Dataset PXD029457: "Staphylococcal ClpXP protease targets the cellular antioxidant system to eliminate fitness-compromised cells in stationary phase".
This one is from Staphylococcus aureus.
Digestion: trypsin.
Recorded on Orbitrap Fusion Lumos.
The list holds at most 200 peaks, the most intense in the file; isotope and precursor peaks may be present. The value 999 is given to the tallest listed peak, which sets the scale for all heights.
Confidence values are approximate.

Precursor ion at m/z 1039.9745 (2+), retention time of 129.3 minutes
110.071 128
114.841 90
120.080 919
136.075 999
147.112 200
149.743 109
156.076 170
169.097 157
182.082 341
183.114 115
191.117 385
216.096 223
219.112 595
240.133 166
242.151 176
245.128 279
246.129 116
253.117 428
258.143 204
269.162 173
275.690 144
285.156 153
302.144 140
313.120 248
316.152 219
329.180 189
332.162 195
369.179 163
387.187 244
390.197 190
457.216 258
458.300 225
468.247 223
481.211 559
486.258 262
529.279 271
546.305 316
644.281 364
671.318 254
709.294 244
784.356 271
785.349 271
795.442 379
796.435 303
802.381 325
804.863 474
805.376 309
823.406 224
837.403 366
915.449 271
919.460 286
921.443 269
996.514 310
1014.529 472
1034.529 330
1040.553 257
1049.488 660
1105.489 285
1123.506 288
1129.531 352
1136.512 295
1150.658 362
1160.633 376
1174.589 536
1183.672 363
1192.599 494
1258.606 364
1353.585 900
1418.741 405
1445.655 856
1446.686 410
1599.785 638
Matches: {"GLSEVGQMLVDSDNYAFAY": "99%"}
Modifications: none; Calculated mass: 2077.9303 Da; Precursor neutral mass: 2077.934 Da
Fragment assignments:
| m/z | ion |
|---|---|
| 120.080 | Imm-F |
| 136.075 | Imm-Y |
| 182.082 | y1 |
| 240.133 | b3-H2O |
| 253.117 | y2 |
| 258.143 | b3 |
| 285.156 | internal VGQ |
| 316.152 | internal SEV |
| 369.179 | b4-H2O |
| 387.187 | b4 |
| 468.247 | b5-H2O |
| 486.258 | b5 |
| 784.356 | b8-H2O |
| 785.349 | b8-NH3 |
| 802.381 | b8 |
| 915.449 | b9 |
| 996.514 | b10-H2O |
| 1014.529 | b10 |
| 1129.531 | b11 |
| 1445.655 | b14 |